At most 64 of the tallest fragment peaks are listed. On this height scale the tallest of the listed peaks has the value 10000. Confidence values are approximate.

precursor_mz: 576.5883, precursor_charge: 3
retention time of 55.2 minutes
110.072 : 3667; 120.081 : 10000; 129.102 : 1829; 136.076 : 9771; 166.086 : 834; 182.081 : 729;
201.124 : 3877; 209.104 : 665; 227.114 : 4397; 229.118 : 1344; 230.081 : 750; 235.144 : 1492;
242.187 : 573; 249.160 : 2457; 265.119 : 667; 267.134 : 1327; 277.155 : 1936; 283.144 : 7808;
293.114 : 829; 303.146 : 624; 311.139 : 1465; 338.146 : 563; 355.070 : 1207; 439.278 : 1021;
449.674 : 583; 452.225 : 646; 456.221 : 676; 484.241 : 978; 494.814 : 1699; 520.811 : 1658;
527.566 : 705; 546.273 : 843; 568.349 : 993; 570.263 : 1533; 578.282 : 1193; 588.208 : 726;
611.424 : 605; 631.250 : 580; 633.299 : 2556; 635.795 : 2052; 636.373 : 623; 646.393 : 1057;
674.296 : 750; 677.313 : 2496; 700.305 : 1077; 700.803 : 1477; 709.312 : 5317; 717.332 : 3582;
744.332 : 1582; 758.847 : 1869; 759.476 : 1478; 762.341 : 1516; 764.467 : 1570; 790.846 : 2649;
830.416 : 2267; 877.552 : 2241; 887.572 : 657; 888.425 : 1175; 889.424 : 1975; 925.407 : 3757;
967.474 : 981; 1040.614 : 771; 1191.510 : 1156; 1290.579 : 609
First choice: FYM[Oxidation]DTSHLFNTQHA (confidence 99%)
Modifications: oxidation on M3; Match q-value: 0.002; Organism: Homo sapiens; Order taken from the database: T5-S6, T11-Q12, H13-A14
Identified fragments: 110.07: imm(H) | 120.08: imm(F) | 136.08: imm(Y) | 209.10: y2-H2O | 227.11: y2 | 283.14: a2 | 311.14: b2 | 338.15: y3-NH3 | 449.67: b7²⁺ | 456.22: y4 | 484.24: y8²⁺ | 527.57: y13³⁺ | 570.26: y5 | 578.28: y10²⁺ | 635.80: y11²⁺ | 677.31: y12-CH4SO²⁺ | 700.31: y6-NH3 | 700.80: y12-NH3²⁺ | 709.31: y12²⁺ | 717.33: y6 | 758.85: y13-CH4SO²⁺ | 790.85: y13²⁺ | 830.42: y7 | 967.47: y8
Probably mixed in: IYIKQIKTF, charge 2, m/z 577.35; its peaks: 166.09: y1 | 267.13: y2 | 277.16: b2 | 636.37: y5 | 646.39: b5 | 759.48: b6 | 764.47: y6 | 877.55: y7 | 887.57: b7 | 1040.61: y8

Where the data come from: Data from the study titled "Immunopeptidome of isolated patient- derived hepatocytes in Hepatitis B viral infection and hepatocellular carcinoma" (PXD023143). Source species: Homo sapiens. Conditions of this sample: extract: HLA-I bound peptides (immunoprecipitation). Was there a digestion step? No, the peptides were measured without protease treatment. Measured on Orbitrap Fusion Lumos (HCD).